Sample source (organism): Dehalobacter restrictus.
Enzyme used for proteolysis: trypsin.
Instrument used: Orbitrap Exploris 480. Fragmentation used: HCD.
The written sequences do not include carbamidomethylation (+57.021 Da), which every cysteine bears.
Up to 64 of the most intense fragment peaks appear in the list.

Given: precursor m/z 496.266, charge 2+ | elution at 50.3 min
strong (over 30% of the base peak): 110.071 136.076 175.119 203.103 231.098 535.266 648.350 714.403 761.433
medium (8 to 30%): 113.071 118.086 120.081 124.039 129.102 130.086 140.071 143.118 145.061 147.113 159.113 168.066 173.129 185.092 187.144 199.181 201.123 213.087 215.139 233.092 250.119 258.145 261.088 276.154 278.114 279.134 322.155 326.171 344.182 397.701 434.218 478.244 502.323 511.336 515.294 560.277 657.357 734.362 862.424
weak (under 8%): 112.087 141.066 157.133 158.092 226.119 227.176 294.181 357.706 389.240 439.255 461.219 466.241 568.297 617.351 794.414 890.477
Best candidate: TEILTQMR
Estimated confidence: 99%
Modifications: none | Elemental formula: C41H74N12O14S | Monoisotopic mass: 990.5168 Da | Explained intensity: 39% | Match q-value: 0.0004 | Observed mass: 990.517 Da | Order not fixed by the main ion series: Q6-M7
Peak annotations: 112.087 (imm R-NH3), 158.092 (y1-NH3), 175.119 (y1), 203.103 (a2), 213.087 (b2-H2O), 231.098 (b2), 326.171 (b3-H2O), 344.182 (b3), 434.218 (y3), 439.255 (b4-H2O), 535.266 (y4), 648.350 (y5), 761.433 (y6), 890.477 (y7)